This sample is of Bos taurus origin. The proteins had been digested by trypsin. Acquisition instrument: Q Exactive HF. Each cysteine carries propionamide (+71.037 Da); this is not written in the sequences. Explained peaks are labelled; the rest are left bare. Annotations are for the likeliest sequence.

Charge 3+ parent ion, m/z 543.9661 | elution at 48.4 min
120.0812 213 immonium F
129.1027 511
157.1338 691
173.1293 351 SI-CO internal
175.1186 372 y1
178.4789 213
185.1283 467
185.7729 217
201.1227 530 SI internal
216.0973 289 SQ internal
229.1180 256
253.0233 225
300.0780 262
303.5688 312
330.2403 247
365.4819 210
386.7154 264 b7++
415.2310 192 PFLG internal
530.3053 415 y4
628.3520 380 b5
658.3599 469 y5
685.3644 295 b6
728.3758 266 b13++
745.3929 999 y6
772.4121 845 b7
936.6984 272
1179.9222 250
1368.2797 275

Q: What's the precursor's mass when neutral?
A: Subtract 1.00728 from the m/z and multiply the result by 3: 1628.876 Da.

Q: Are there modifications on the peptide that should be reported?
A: Nope.

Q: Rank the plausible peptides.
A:
  NRPFLGSISQQNIR [99%]

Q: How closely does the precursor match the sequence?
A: Using the theoretical m/z of 543.9655, one obtains an error of +1.1 ppm.